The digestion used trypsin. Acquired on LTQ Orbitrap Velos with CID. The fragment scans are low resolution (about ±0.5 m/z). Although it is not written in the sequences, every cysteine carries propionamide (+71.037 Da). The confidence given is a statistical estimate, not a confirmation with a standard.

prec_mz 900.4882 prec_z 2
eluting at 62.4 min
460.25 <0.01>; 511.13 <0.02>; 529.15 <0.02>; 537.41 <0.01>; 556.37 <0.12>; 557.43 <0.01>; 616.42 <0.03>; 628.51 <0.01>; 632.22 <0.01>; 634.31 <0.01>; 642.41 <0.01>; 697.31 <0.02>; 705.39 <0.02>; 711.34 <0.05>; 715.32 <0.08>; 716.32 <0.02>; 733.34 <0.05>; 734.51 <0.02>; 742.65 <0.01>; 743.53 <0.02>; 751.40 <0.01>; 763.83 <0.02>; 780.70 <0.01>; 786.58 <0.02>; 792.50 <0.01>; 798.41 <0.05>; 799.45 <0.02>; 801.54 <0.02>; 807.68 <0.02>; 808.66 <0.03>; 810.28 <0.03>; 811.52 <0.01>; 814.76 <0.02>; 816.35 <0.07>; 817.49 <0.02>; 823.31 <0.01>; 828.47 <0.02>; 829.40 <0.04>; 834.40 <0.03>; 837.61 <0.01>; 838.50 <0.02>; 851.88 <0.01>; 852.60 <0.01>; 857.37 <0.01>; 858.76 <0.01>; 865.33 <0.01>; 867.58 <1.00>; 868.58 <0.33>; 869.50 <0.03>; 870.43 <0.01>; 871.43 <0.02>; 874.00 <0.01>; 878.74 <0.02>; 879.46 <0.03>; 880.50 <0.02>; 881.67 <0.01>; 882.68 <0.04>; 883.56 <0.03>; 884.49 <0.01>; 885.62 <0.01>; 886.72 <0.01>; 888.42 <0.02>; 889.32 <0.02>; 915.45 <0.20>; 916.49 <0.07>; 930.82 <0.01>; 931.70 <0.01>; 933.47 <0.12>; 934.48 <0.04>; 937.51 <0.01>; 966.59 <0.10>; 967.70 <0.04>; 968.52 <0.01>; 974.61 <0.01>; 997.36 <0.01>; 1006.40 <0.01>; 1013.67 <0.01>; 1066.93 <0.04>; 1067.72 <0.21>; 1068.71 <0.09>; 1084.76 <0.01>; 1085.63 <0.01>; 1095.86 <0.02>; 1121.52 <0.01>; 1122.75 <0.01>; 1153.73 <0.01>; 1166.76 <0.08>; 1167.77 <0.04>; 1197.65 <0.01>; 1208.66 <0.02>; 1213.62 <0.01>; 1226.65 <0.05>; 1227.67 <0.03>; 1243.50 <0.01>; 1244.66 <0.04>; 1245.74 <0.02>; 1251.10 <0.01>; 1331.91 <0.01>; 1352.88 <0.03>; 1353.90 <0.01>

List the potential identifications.
TATCWVTVPTIPLGAAK (firm)

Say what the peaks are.
y6+ 556.37, y6+ M+1 557.43, b5-H2O+ 616.42, b6-H2O+ 715.32, b6+ 733.34, b6+ M+1 734.51, b7-H2O+ 816.35, b7-H2O+ M+1 817.49, b7+ 834.40, y9+ 867.58, y9+ M+1 868.58, b8-H2O+ 915.45, b8+ 933.47, b8+ M+1 934.48, y10+ 966.59, y10+ M+1 967.70, y11+ 1067.72, y11+ M+1 1068.71, y12+ 1166.76, y12+ M+1 1167.77, b11-H2O+ 1226.65, b11+ 1244.66, b11+ M+1 1245.74, y13+ 1352.88, y13+ M+1 1353.90

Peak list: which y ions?
y6, y9, y10, y11, y12 and y13.

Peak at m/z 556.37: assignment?
m/z 556.37 is identified as y6+, representing the last 6 residues (PLGAAK), charge 1+.

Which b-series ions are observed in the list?
b6, b7, b8 and b11.